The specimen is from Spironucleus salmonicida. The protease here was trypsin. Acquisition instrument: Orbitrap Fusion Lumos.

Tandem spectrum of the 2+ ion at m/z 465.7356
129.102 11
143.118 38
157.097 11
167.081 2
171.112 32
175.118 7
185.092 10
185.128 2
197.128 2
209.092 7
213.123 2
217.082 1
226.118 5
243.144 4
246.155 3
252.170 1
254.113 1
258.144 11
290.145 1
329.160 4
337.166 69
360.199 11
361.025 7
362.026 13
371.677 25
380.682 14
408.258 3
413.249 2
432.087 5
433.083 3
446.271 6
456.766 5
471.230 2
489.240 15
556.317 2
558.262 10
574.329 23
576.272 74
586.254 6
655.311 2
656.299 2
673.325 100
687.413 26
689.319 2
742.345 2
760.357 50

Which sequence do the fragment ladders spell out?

The 2+ precursor at m/z 465.7356 corresponds to a neutral mass of 929.457 Da.

The y series goes from the C-terminus, and its starting value is water plus a proton (19.018):
y1 175.118: +156.100 = R
y2 246.155: +71.037 = A
y3 360.199: +114.044 = N
y4 489.240: +129.041 = E
y5 576.272: +87.032 = S
y6 673.325: +97.053 = P
y7 760.357: +87.032 = S
Going from the last y ion to the whole peptide (MH+): 170.11 = a gap consistent with A + V, or G + L/I

b ions read from the N-terminal end; the starting point is a proton (1.007):
b2 171.112: +170.105 = a gap consistent with A + V, or G + L/I
b3 258.144: +87.032 = S

Together the steps give [gap 170.105]SPSENAR, with each open stretch written as its mass.

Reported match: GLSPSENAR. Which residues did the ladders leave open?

Gap 170.105 -> GL (170.106)
Calculated mass 929.457 Da; observed 929.457 Da.

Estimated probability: 99%
Explained peaks: {"y_1 +R": 175.12, "y_2 +A": 246.16, "y_3 +N": 360.20, "y_4 +E": 489.24, "y_5 +S": 576.27, "y_6 +P": 673.33, "y_6++": 337.17, "y_7 +S": 760.36, "y_7++": 380.68, "b_2 +GL": 171.11, "b_3 +S": 258.14, "y_4-H2O": 471.23, "y_5-H2O": 558.26, "y_6-H2O": 655.31, "y_6-NH3": 656.30, "y_7-H2O": 742.35, "y_7-H2O++": 371.68, "a_2": 143.12, "internal-SP-CO": 157.10, "internal-SP-H2O": 167.08, "internal-SP": 185.09, "internal-SE": 217.08}